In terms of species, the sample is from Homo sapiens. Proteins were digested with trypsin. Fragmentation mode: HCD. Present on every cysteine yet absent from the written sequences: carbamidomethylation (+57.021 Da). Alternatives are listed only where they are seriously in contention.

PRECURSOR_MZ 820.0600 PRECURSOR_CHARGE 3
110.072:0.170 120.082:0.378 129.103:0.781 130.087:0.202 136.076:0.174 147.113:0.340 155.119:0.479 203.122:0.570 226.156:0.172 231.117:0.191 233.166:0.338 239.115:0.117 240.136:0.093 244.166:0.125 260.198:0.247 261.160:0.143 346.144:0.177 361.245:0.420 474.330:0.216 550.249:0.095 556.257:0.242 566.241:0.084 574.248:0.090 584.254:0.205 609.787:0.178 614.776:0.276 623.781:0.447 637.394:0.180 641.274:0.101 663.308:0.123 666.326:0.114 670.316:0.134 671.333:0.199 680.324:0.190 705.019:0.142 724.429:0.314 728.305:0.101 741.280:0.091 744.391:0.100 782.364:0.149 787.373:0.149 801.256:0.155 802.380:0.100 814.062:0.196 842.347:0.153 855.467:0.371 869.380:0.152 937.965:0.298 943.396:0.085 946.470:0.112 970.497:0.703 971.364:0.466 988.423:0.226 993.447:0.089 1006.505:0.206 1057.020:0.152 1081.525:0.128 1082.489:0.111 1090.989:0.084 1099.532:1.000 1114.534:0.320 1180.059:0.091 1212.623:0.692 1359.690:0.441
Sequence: VMDTHGSNEKFLEDMSYLTLK
P(correct): 99%
Mods: none
Molecular formula: C107H168N26O36S2
Precursor error: +1.0 ppm
Matched intensity: 77%
Cleavages seen: 20 of 20
Species: Homo sapiens
Observed mass: 2457.158 Da
Peaks accounted for: 147.113 = y1 | 260.198 = y2 | 361.245 = y3 | 474.330 = y4 | 637.394 = y5 | 724.429 = y6 | 855.467 = y7 | 970.497 = y8 | 1099.532 = y9 | 1212.623 = y10 | 1359.690 = y11 | 744.391 = y12++ | 937.965 = y16++ | 1006.505 = y17++ | 1057.020 = y18++ | 705.019 = y18+++ | 1114.534 = y19++ | 1180.059 = y20++ | 231.117 = b2 | 346.144 = b3 | 584.254 = b5 | 641.274 = b6 | 728.305 = b7 | 842.347 = b8 | 550.249 = b10++ | 623.781 = b11++ | 680.324 = b12++ | 129.103 = y1-H2O | 130.087 = y1-NH3 | 1081.525 = y9-H2O | 566.241 = b5-H2O | 614.776 = b11-H2O++ | 1090.989 = b19-H2O++ | 203.122 = a2 | 556.257 = a5 | 814.062 = prec-H2O+++ | 233.166 = int FL-CO | 239.115 = int TH | 261.160 = int FL | 110.072 = imm(H) | 120.082 = imm(F) | 136.076 = imm(Y)